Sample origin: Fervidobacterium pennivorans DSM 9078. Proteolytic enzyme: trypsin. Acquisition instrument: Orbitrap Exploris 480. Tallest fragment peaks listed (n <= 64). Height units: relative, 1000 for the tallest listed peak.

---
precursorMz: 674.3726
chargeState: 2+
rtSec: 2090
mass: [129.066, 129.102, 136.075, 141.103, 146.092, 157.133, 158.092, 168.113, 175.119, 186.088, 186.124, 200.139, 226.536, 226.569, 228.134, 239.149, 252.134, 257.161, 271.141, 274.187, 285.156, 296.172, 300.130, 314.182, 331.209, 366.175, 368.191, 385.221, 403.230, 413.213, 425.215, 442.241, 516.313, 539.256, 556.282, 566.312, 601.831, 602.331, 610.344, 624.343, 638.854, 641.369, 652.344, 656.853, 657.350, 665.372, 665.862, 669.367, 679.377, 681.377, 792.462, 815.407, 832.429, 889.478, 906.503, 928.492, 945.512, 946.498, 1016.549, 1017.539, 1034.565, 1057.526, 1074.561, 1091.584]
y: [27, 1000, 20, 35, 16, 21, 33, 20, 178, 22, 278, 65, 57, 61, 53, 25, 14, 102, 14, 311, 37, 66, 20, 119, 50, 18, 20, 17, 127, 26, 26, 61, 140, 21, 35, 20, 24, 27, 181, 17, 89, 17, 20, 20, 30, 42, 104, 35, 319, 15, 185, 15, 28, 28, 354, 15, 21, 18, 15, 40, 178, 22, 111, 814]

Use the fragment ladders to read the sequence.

The precursor at m/z 674.3726 with charge 2+ has a neutral mass of 1346.731 Da.

Stepping through the y ions from the C-terminus, beginning from water plus a proton (19.018):
y1 175.119: +156.101 = R
y2 274.187: +99.068 = V
y3 403.230: +129.043 = E
y4 516.313: +113.083 = L/I
y5 679.377: +163.064 = Y
y6 792.462: +113.085 = L/I
y7 906.503: +114.041 = N
y8 1034.565: +128.062 = Q
y9 1091.584: +57.019 = G
How far from the last y ion to MH+? 256.15 = perhaps K + Q (order unknown)

Here is the b series, read from the N-terminus and starting from a proton (1.007):
b? 129.066: +128.059 = perhaps Q, or A + G (order unknown)
b? 257.161: +128.095 = K
b? 314.182: +57.021 = G
b? 442.241: +128.059 = Q
b? 556.282: +114.041 = N
b? 669.367: +113.085 = L/I
b? 832.429: +163.062 = Y
b? 945.512: +113.083 = L/I
b? 1074.561: +129.049 = E
The gap from the last b ion to the whole peptide (MH+, less water) is 255.17, which corresponds to perhaps R + V (order unknown)

Putting the steps together: [128.059]KGQNLYLEVR. This is not a full sequence. Mass does not tell L from I, so L stands for either.

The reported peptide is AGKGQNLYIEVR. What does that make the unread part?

128.059 = AG (calculated 128.059)
The whole peptide comes to 1346.731 Da, against 1346.731 measured.

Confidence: secure
Identified fragments:
- y9, 1091.584
- y7, 906.503
- y5, 679.377
- y2, 274.187
- int. GK, 186.124
- y6, 792.462
- y10^2+, 610.344
- y1, 175.119
- y8, 1034.565
- y4, 516.313
- y3, 403.230
- b4, 314.182
- b10, 1074.561
- precursor-NH3^2+, 665.862
- b3, 257.161
- y11^2+, 638.854
- b4-H2O, 296.172
- int. NL-CO, 200.139
- b5, 442.241
- int. NL, 228.134
- precursor-H2O^2+, 665.372
- y8-NH3, 1017.539
- b7, 669.367
- b6, 556.282
- y1-NH3, 158.092
- y7-NH3, 889.478
- b8, 832.429
- y10-NH3^2+ 13C, 602.331
- b2, 129.066
- b5-NH3, 425.215
- int. GQNL, 413.213
- b3-H2O, 239.149
- y10-NH3^2+, 601.831
- int. GQ, 186.088
- b10-NH3, 1057.526
- b6-NH3, 539.256
- b9, 945.512
- imm. Y, 136.075
- int. GQN, 300.130
- b7-NH3, 652.344
- y3-H2O, 385.221
- a7, 641.369
- y8-H2O, 1016.549
- b9-NH3, 928.492
- b8-NH3, 815.407